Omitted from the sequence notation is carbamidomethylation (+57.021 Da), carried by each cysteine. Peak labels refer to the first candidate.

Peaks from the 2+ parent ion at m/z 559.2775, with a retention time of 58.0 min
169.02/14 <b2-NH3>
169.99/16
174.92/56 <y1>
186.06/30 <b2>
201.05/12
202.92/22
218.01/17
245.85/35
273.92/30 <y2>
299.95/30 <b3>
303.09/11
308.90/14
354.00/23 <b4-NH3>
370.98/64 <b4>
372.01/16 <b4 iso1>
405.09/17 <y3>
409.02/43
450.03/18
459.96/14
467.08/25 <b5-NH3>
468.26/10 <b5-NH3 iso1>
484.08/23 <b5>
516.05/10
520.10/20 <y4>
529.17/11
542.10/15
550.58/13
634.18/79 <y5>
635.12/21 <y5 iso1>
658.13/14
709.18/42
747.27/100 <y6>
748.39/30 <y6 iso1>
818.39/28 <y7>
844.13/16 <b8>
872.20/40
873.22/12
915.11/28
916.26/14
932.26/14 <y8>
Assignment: ANNAINDMVR (confidence 0.99)
Chemical formula: C44H76N16O16S; Calculated monoisotopic mass: 1116.5346 Da; Error: +5.2 ppm; Bonds covered: 8 of 9; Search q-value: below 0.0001; Neutral mass: 1116.540 Da; Stretches of unproven order: A1-N2

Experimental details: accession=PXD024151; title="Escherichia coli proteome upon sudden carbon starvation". Sampled organism(s): Escherichia coli. Sample details: material: cells. Proteolysis was carried out with trypsin. The peptide ions were fragmented by CID; the mass spectrometer was LTQ Orbitrap Elite. The fragment scans are low resolution (about ±0.5 m/z).